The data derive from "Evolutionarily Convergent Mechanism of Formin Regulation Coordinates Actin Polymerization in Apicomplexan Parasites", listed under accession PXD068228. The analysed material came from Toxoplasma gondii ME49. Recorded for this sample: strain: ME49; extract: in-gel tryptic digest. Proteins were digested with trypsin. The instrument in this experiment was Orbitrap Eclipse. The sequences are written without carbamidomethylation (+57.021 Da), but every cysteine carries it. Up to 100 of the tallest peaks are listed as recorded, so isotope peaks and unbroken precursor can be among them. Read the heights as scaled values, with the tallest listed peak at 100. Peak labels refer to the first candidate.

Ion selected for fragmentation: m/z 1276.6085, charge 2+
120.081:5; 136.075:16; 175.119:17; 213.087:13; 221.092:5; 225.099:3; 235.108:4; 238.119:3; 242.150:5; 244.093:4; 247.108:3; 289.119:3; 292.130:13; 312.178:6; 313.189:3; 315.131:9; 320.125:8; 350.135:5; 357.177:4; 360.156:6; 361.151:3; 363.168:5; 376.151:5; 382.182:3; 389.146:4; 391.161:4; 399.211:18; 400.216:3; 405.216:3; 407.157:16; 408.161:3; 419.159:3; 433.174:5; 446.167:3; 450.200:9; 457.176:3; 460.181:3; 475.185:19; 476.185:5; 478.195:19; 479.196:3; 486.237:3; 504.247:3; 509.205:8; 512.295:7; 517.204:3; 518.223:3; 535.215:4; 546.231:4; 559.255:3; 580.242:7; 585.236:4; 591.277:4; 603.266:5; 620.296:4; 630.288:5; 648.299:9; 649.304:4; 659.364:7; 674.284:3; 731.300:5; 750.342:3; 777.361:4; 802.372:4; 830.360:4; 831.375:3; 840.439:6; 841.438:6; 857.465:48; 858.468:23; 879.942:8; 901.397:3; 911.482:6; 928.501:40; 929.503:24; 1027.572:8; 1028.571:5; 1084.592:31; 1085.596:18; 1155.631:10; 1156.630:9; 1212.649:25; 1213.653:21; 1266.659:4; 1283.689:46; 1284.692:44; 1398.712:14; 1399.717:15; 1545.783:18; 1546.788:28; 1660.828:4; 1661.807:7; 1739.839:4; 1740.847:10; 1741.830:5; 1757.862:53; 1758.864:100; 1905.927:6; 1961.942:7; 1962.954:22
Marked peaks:
* 175.119 = y1
* 312.178 = y2
* 399.211 = y3
* 512.295 = y4
* 659.364 = y5
* 857.465 = y7
* 928.501 = y8
* 1027.572 = y9
* 1084.592 = y10
* 1155.631 = y11
* 1212.649 = y12
* 1283.689 = y13
* 1398.712 = y14
* 1545.783 = y15
* 1757.862 = y17
* 1961.942 = y19
* 350.135 = b3
* 407.157 = b4
* 478.195 = b5
* 591.277 = b6
* 648.299 = b7
* 382.182 = y3-NH3
* 840.439 = y7-NH3
* 911.482 = y8-NH3
* 1266.659 = y13-NH3
* 1739.839 = y17-H2O
* 1740.847 = y17-NH3
* 389.146 = b4-H2O
* 460.181 = b5-H2O
* 630.288 = b7-H2O
* 777.361 = b8-H2O
* 450.200 = a5
* 213.087 = internal PD
* 221.092 = internal YG
* 225.099 = internal SH
* 235.108 = internal AY
* 242.150 = internal GAL
* 244.093 = internal DAG
* 292.130 = internal AYG
* 315.131 = internal DAGA
* 360.156 = internal FPD
* 363.168 = internal AYGA
* 391.161 = internal FDAG
* 405.216 = internal YGAL
* 475.185 = internal PDFD
* 120.081 = immonium F
* 136.075 = immonium Y
* 400.216 = y3 isotope
* 408.161 = b4 isotope
* 476.185 = internal PDFD isotope
* 479.196 = b5 isotope
* 649.304 = b7 isotope
* 841.438 = y7-NH3 isotope
* 858.468 = y7 isotope
* 929.503 = y8 isotope
* 1028.571 = y9 isotope
* 1085.596 = y10 isotope
* 1156.630 = y11 isotope
* 1213.653 = y12 isotope
* 1284.692 = y13 isotope
* 1399.717 = y14 isotope
* 1546.788 = y15 isotope
* 1758.864 = y17 isotope
Putative IDs:
#1 DAYGALGFPDFDAGAGVAPTFISHR (highly likely, 90%)
Modified residues: none
Monoisotopic mass: 2551.2132 Da
Precursor error: -4.2 ppm
Share of listed intensity explained: 84%
Protein match: Regulator of chromosome condensation RCC1 (TGME49_213900, A0A125YSM6)
Location: 465-489
Taxon: Toxoplasma gondii
Precursor neutral mass: 2551.202 Da